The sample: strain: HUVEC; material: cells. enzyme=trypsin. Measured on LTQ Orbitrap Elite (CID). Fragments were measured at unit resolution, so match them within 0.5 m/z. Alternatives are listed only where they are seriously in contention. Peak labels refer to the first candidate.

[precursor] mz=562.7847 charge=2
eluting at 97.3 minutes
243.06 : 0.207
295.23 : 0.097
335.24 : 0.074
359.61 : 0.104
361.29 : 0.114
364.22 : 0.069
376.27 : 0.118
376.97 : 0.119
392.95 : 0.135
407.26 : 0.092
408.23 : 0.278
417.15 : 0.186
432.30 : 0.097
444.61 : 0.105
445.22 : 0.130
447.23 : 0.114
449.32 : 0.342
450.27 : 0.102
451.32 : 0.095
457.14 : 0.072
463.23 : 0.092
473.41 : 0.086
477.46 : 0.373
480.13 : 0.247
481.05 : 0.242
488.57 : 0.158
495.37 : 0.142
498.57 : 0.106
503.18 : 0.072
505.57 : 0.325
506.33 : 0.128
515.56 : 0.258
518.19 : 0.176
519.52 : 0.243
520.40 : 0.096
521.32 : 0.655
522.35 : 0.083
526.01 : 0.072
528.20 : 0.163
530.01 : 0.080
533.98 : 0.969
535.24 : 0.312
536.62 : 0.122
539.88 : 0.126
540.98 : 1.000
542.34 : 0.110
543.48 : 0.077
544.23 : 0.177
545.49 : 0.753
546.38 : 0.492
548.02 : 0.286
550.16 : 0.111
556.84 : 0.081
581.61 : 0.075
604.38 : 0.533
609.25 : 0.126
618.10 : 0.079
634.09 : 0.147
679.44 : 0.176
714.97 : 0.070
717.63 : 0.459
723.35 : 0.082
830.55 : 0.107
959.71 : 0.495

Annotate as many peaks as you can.
295.23 [y2+]; 408.23 [y3+]; 521.32 [y4+]; 505.57 [b4+]; 604.38 [b5+]; 717.63 [b6+]; 830.55 [b7+]; 959.71 [b8+]; 522.35 [y4+ iso1]

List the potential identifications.
1. DQNFVILEF, probability 0.95

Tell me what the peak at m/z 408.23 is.
m/z 408.23: y3+, the last 3 residues (LEF), charge 1+.

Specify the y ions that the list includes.
y2, y3 and y4.